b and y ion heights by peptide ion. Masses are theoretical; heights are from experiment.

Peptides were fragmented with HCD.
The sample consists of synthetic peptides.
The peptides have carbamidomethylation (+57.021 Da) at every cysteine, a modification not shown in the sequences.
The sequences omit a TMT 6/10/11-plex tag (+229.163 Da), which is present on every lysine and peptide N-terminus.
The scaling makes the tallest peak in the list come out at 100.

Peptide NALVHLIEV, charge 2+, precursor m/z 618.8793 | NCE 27
247.13 3 y2
360.21 3 y3
382.73 74 b5++
439.28 100 b6++
473.30 2 y4
495.82 57 b7++
528.33 4 b3
560.34 65 b8++
627.40 19 b4
764.46 9 b5
877.55 4 b6

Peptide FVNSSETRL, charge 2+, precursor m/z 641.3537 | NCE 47
132.10 4 y1
288.20 12 y2
377.24 100 b1
389.25 52 y3
476.31 44 b2
518.29 2 y4
575.81 3 b8++
590.35 35 b3
605.33 4 y5
677.38 21 b4
692.36 4 y6
764.41 14 b5
806.40 5 y7
893.46 9 b6
905.47 6 y8

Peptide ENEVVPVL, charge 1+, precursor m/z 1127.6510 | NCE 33
328.22 3 y3
359.21 7 b1
427.29 2 y4
473.26 5 b2
602.30 55 b3
701.37 100 b4
800.44 91 b5
897.49 3 b6
996.56 7 b7

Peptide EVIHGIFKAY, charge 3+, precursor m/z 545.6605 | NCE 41
182.08 2 y1
354.72 35 b4++
359.21 24 b1
383.23 33 b5++
439.77 3 b6++
458.28 68 b2
532.81 1 y7++
571.37 100 b3
610.38 14 y3
708.42 3 b4
757.44 25 y4
765.45 7 b5
870.53 5 y5
878.53 1 b6
927.55 14 y6
1064.61 1 y7

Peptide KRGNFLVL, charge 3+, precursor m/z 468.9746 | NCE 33
132.10 18 y1
231.17 10 y2
372.27 1 b2++
457.80 5 b4++
531.33 43 b5++
587.88 100 b6++
637.41 27 b7++

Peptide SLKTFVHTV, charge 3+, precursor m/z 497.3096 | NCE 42
110.07 100 immonium H
118.09 3 y1
219.13 9 y2
317.20 5 b1
356.19 3 y3
394.28 15 b3++
430.29 3 b2
444.80 48 b4++
518.33 92 b5++
567.87 31 b6++
888.59 1 b4
1035.66 1 b5

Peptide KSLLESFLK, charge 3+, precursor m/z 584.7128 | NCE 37
294.22 13 b1++
337.73 33 b2++
376.28 66 y1
394.28 83 b3++
450.82 61 b4++
489.36 55 y2
515.34 100 b5++
558.86 71 b6++
587.43 7 b1
632.39 40 b7++
636.43 30 y3
674.46 6 b2
688.93 22 b8++
723.46 60 y4
787.54 9 b3
852.50 37 y5
900.63 7 b4
965.59 20 y6
1029.67 9 b5
1078.67 5 y7
1116.70 7 b6
1165.70 9 y8
1263.77 5 b7
1376.86 3 b8

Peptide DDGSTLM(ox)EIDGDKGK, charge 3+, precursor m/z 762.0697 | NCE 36
345.20 12 b1
376.28 9 y1
395.78 61 y3++
433.30 11 y2
453.29 2 y4++
460.22 32 b2
481.81 100 y5++
517.25 4 b3
539.32 9 y6++
595.86 12 y7++
604.28 7 b4
660.38 7 y8++
705.33 16 b5
790.56 5 y3
818.41 16 b6
912.99 5 y13++
962.60 11 y5
1077.63 11 y6
1094.49 4 b8
1319.76 4 y8
1322.60 7 b10
1494.65 2 b12